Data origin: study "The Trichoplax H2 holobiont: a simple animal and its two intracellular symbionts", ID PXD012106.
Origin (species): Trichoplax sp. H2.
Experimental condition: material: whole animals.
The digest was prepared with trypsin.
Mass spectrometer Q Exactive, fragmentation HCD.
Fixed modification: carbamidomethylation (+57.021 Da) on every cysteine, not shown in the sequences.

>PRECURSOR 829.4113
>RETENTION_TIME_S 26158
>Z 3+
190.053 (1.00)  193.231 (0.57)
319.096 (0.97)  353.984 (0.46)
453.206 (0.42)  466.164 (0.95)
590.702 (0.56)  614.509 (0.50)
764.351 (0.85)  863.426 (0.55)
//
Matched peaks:
764.351,y8
863.426,y9
190.053,b1
319.096,b2
466.164,b3
Hits:
1. (ac)-M(ox)EFLIGLTGEDFVLVASDSTAGR (low)
Measured neutral mass: 2485.212 Da